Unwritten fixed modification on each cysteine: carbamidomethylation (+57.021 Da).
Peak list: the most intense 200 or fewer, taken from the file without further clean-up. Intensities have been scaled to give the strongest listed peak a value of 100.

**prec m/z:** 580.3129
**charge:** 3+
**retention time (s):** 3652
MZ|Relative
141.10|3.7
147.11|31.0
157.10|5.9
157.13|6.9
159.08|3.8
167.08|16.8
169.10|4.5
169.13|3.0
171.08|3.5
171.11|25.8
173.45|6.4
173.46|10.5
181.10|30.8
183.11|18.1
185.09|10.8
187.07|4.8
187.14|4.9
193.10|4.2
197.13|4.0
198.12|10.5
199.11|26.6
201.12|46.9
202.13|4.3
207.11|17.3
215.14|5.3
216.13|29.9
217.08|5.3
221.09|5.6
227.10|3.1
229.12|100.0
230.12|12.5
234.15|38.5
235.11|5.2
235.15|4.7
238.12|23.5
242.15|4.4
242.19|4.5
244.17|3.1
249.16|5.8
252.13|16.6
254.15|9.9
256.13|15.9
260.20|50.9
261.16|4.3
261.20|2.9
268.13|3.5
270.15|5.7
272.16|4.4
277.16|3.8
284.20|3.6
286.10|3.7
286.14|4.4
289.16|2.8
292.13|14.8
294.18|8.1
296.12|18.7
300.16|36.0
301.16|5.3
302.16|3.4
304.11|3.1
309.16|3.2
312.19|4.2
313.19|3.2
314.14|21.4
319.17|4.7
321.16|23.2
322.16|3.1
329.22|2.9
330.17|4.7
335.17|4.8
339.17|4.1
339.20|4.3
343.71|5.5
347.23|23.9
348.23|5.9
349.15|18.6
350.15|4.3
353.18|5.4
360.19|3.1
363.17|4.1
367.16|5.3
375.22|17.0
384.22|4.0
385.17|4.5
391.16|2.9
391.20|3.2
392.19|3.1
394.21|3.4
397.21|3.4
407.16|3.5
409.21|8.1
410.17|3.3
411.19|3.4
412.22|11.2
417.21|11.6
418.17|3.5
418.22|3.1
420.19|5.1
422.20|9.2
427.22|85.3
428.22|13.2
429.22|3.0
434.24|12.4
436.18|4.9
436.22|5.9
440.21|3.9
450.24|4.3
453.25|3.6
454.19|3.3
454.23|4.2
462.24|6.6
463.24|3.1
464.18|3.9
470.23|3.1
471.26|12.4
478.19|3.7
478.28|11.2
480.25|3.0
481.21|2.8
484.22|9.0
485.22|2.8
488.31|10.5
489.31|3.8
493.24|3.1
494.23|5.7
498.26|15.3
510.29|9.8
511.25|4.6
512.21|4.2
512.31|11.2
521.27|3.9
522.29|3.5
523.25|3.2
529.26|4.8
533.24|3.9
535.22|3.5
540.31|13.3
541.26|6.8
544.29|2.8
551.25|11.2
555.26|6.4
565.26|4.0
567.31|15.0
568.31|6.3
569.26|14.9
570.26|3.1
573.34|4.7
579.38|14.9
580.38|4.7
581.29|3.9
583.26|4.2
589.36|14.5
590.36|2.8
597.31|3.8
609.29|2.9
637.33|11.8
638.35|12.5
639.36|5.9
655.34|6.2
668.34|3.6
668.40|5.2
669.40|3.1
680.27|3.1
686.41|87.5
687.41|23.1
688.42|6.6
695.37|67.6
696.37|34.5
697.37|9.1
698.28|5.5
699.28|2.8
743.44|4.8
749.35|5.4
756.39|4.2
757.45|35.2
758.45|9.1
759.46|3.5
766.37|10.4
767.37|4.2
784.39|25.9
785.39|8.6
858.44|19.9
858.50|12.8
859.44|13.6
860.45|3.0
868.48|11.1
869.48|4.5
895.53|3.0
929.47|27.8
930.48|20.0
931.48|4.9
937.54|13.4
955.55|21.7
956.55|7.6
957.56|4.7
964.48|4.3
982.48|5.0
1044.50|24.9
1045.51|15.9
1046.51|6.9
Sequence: SKPSAPSEPTAPTIDIK (0.99)
Modifications: none | Chemical formula: C76H127N19O27 | Mass error: +1.1 ppm | Bond coverage: 13 of 16 | Protein: Autotransporter beta-domain protein (HMPREF0397_1283, D5RDJ8) | Measured neutral mass: 1737.917 Da | Peptide ends: one end was not made by the enzyme
Annotation: 147.11 -> y1+; 260.20 -> y2+; 375.22 -> y3+; 488.31 -> y4+; 589.36 -> y5+; 686.41 -> y6+; 343.71 -> y6++; 757.45 -> y7+; 858.50 -> y8+; 955.55 -> y9+; 478.28 -> y9++; 216.13 -> b2+; 313.19 -> b3+; 157.10 -> b3++; 471.26 -> b5+; 655.34 -> b7+; 784.39 -> b8+; 982.48 -> b10+; 242.19 -> y2-H2O+; 668.40 -> y6-H2O+; 937.54 -> y9-H2O+; 198.12 -> b2-H2O+; 199.11 -> b2-NH3+; 453.25 -> b5-H2O+; 454.23 -> b5-NH3+; 637.33 -> b7-H2O+; 319.17 -> b7-H2O++; 766.37 -> b8-H2O+; 964.48 -> b10-H2O+; 756.39 -> a8+; 238.12 -> int PSA-H2O; 252.13 -> int PTA-H2O; 256.13 -> int PSA; 270.15 -> int PTA; 294.18 -> int PTI-H2O; 296.12 -> int PSE-H2O; 312.19 -> int PTI; 314.14 -> int PSE; 330.17 -> int TID; 353.18 -> int PSAP; 384.22 -> int KPSA; 385.17 -> int APSE; 411.19 -> int PSEP; 427.22 -> int PTID; 440.21 -> int PSAPS; 540.31 -> int PTIDI; 569.26 -> int PSAPSE; 261.20 -> y2+ M+1; 428.22 -> int PTID M+1; 429.22 -> int PTID M+2; 489.31 -> y4+ M+1; 570.26 -> int PSAPSE M+1; 590.36 -> y5+ M+1; 669.40 -> y6-H2O+ M+1; 687.41 -> y6+ M+1; 688.42 -> y6+ M+2; 758.45 -> y7+ M+1; 759.46 -> y7+ M+2; 785.39 -> b8+ M+1; 956.55 -> y9+ M+1; 957.56 -> y9+ M+2

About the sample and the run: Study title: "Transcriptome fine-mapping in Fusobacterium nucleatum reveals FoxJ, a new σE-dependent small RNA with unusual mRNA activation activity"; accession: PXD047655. The sample material stems from Fusobacterium nucleatum subsp. nucleatum ATCC 23726. The sample: strain: ATCC 23726; material: cells; genome: NZ_CP028109.1. The proteins had been digested by trypsin. Instrument and fragmentation method: Orbitrap Fusion, HCD.